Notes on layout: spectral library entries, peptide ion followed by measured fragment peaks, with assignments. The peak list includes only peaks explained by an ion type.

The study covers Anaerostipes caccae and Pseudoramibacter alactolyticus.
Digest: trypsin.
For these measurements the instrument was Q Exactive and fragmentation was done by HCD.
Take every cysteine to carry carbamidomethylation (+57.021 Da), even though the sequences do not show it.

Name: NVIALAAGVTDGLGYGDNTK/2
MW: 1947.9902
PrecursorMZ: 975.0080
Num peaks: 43
136.076 9 imm. Y
185.129 11 int. IA
186.124 40 a2
214.119 65 b2
248.160 5 y2
298.213 9 int. IAL
299.171 11 int. AAGV
299.207 6 a3
327.203 72 b3
345.178 5 y3-NH3
362.205 10 y3
369.249 5 int. IALA
381.213 8 b4-NH3
398.241 64 b4
477.236 8 y4
494.299 6 b5-NH3
511.325 21 b5
534.252 33 y5
554.370 5 a6
565.338 11 b6-NH3
582.365 18 b6
636.373 11 b7-NH3
653.403 8 b7
697.314 22 y6
710.418 7 b8
737.322 5 y7-NH3
754.338 62 y7
809.499 7 b9
867.422 11 y8
924.444 59 y9
1039.465 30 y10
1122.498 5 y11-H2O
1140.515 68 y11
1239.589 28 y12
1278.594 11 y13-H2O
1296.609 100 y13
1349.647 10 y14-H2O
1350.625 7 y14-NH3
1367.644 72 y14
1420.681 7 y15-H2O
1438.679 71 y15
1551.750 22 y16
1622.815 26 y17
Conf.: 0.99

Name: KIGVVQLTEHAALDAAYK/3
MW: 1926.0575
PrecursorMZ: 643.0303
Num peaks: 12
136.075 92 imm. Y
147.113 100 y1
224.176 29 b2-H2O
256.168 31 int. GVV
310.176 39 y2
452.250 49 y4
751.402 80 y7
765.404 60 y14 2+
822.440 58 y8
843.451 93 y16 2+
899.991 55 y17 2+
1189.600 49 y11
Conf.: 0.99

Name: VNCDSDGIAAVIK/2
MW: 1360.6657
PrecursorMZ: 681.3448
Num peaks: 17
129.103 100 y1-H2O
130.086 24 y1-NH3
133.043 31 imm. C(cam)
147.113 71 y1
186.124 26 a2
197.092 24 b2-NH3
214.119 51 b2
242.150 19 int. GIA
260.197 49 y2
359.263 16 y3
430.302 47 y4
501.335 34 y5
671.440 51 y7
786.467 34 y8
873.508 63 y9
988.513 52 y10
1148.542 54 y11
Conf.: 0.99